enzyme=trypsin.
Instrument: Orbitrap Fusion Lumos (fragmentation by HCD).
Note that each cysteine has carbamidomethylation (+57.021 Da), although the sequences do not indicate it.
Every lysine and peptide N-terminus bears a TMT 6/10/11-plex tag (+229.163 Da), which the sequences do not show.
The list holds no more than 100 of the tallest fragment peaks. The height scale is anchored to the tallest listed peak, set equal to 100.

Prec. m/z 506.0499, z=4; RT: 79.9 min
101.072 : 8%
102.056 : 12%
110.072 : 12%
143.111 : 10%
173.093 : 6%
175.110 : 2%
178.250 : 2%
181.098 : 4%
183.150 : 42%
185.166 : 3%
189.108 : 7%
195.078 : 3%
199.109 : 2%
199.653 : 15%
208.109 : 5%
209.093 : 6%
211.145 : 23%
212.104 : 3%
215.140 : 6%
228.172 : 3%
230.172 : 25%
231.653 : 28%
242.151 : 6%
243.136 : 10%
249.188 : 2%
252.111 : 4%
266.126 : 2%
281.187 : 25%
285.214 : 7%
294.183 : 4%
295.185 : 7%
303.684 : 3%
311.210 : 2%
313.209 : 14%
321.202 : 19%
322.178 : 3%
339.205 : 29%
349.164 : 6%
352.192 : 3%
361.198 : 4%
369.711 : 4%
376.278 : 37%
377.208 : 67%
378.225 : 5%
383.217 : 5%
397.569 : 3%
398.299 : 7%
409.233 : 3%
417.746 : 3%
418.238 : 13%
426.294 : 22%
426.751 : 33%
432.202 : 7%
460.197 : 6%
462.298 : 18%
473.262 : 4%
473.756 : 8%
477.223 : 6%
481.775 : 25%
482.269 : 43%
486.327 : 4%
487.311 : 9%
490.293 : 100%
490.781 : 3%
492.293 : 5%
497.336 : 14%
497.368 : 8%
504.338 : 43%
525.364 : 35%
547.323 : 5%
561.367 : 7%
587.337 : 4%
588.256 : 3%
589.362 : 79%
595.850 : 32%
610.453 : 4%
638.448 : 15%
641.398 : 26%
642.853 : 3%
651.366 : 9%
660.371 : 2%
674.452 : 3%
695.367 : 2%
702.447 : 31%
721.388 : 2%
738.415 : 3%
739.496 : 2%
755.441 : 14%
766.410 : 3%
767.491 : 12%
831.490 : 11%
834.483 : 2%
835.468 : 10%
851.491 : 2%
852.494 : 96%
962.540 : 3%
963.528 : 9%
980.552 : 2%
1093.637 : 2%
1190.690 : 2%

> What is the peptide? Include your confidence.
M(ox)IVIEPIQPNHQK
Probability correct: 99%

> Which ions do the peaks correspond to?
Imm-Q 101.072
Imm-E 102.056
Imm-H 110.072
PI-CO internal 183.150
PI internal 211.145
PN internal 212.104
IE-CO internal 215.140
tag ion 230.172
IQ internal 242.151
IE internal 243.136
NH internal 252.111
HQ internal 266.126
y3^2+ 321.202
PIQ internal 339.205
PNH internal 349.164
y4-NH3^2+ 369.711
y1 376.278
b1 377.208
y4^2+ 378.225
y8^3+ 397.569
y5-NH3^2+ 418.238
b2-CH4SO 426.294
y5^2+ 426.751
a2 462.298
QPNH internal 477.223
y6-NH3^2+ 482.269
y2-H2O 486.327
y2-NH3 487.311
b2 490.293
y6^2+ 490.781
y2 504.338
b3-CH4SO 525.364
y7^2+ 547.323
a3 561.367
y8-NH3^2+ 587.337
b3 589.362
y8^2+ 595.850
b4-CH4SO 638.448
y3 641.398
y9-H2O^2+ 651.366
y9^2+ 660.371
a4 674.452
b4 702.447
y4-NH3 738.415
y4 755.441
b5-CH4SO 767.491
b5 831.490
y5-NH3 835.468
y5 852.494
y6-NH3 963.528
y6 980.552
y7 1093.637
y8 1190.690

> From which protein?
Flagellar protein FlaG protein (Dhaf_4161, B8FTS7), residues 1 to 13.

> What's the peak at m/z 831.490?
Peak m/z 831.490 -> b5: the first 5 residues (MIVIE), charge 1+.

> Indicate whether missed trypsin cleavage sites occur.
There are none.

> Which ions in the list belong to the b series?
b1, b2, b3, b4 and b5.